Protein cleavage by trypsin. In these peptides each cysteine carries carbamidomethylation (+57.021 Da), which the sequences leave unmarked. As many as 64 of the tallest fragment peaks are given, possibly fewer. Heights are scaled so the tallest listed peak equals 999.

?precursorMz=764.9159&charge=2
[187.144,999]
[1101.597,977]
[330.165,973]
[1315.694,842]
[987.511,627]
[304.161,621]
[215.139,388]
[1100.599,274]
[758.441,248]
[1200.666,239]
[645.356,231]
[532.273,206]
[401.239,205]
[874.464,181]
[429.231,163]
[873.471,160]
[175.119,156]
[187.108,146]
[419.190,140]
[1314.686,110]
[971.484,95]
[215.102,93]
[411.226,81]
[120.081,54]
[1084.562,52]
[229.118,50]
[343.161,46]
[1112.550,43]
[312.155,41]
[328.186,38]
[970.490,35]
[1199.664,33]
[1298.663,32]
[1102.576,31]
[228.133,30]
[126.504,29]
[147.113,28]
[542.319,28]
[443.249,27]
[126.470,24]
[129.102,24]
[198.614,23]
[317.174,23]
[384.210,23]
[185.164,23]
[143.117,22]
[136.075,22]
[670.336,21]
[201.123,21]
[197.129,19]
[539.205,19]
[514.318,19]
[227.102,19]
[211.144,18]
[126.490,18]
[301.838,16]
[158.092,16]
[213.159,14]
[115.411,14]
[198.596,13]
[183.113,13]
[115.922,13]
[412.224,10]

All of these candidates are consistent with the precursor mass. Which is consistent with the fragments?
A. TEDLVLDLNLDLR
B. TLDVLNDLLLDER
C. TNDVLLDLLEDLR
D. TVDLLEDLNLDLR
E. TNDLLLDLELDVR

Answer: B

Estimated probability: 0.99
Peak identities: y1-NH3 (158.092); y1 (175.119); internal VL-CO (185.164); internal DV-CO (187.108); a2 (187.144); b2-H2O (197.129); internal LD-CO (201.123); internal VL (213.159); internal DV (215.102); b2 (215.139); internal LN (228.133); internal LD (229.118); y2 (304.161); b3-H2O (312.155); internal LDV (328.186); b3 (330.165); internal LND (343.161); a4 (401.239); b4-H2O (411.226); y3 (419.190); b4 (429.231); y4 (532.273); b5 (542.319); y5 (645.356); y6 (758.441); y7 (873.471); y8-NH3 (970.490); y8 (987.511); y9 (1100.599); y10 (1199.664); y11 (1314.686)